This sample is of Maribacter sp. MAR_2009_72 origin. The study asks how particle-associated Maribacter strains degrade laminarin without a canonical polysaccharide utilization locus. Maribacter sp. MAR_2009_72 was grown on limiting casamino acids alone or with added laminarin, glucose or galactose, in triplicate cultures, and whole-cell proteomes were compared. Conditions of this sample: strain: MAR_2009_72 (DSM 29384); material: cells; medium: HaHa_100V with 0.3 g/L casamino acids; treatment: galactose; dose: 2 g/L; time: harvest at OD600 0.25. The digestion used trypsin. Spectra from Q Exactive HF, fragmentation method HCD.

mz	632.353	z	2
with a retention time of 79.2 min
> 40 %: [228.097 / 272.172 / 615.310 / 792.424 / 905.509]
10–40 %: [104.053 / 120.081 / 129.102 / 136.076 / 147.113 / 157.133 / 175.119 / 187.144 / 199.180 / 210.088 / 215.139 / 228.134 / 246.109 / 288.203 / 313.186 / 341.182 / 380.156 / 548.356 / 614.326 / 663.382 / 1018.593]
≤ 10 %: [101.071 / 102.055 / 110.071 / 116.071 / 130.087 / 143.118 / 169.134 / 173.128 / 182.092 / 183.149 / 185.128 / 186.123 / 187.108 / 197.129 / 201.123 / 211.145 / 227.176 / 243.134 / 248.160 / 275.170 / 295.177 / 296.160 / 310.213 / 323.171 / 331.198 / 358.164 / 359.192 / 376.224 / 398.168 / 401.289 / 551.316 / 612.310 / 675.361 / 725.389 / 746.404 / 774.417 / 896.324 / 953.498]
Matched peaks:
m/z 102.055: immonium E
m/z 120.081: immonium F
m/z 175.119: y1
m/z 187.144: internal TL-CO
m/z 197.129: internal TL-H2O
m/z 199.180: internal LL-CO
m/z 215.139: internal TL
m/z 227.176: internal LL
m/z 228.097: b3-H2O
m/z 243.134: internal LE
m/z 246.109: b3
m/z 288.203: y2
m/z 331.198: a4
m/z 341.182: b4-H2O
m/z 358.164: internal LED
m/z 359.192: b4
m/z 401.289: y3
m/z 548.356: y4
m/z 551.316: y9-H2O++
m/z 663.382: y5
m/z 774.417: y6-H2O
m/z 792.424: y6
m/z 905.509: y7
m/z 1018.593: y8
Candidate: GSTLLEDFLLR
How sure: 99%
PTMs: none; Elemental formula: C57H94N14O18; Explained intensity: 52%; Backbone bonds with an ion: 8 of 10; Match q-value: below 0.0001; Residues the ladder does not order: G1-T3